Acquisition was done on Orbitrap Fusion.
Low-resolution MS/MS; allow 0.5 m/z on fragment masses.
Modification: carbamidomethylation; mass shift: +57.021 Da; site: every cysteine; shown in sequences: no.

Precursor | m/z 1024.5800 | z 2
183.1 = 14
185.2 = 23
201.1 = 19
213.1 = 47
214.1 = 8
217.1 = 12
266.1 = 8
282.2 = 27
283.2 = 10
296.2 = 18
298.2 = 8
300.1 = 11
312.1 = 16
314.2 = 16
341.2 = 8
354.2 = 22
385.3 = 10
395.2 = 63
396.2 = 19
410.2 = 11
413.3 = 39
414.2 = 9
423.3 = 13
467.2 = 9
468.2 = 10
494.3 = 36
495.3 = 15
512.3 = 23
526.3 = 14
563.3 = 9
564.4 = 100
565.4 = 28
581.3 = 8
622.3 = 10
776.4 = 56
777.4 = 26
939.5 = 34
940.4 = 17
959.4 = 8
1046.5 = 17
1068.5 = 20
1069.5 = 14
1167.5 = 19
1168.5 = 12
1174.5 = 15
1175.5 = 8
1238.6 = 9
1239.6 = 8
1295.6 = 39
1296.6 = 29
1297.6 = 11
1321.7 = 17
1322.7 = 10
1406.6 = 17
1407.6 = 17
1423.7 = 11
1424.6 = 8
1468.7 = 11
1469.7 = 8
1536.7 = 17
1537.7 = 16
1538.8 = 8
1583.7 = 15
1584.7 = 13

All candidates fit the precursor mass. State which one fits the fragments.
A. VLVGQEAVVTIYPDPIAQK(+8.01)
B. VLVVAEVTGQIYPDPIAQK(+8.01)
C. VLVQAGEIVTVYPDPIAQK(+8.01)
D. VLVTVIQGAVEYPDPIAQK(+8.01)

Option D.

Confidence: 99%
Annotated peaks:
m/z 564.4: y5
m/z 395.2: b4-H2O
m/z 776.4: y7
m/z 213.1: b2
m/z 1295.6: y12
m/z 413.3: b4
m/z 494.3: b5-H2O
m/z 939.5: y8
m/z 1296.6: y12 iso1
m/z 565.4: y5 iso1
m/z 777.4: y7 iso1
m/z 185.2: a2
m/z 512.3: b5
m/z 354.2: y3
m/z 1068.5: y9
m/z 1167.5: y10
m/z 396.2: b4-H2O iso1
m/z 1406.6: y13-NH3
m/z 1407.6: y13-NH3 iso1
m/z 940.4: y8 iso1
m/z 1536.7: y14
m/z 1537.7: y14 iso1
m/z 312.1: b3
m/z 495.3: b5-H2O iso1
m/z 1069.5: y9 iso1
m/z 1168.5: y10 iso1
m/z 1423.7: y13
m/z 385.3: a4
m/z 1238.6: y11
m/z 414.2: b4 iso1
m/z 467.2: y4
m/z 1424.6: y13 iso1
m/z 266.1: y2-NH3
m/z 1239.6: y11 iso1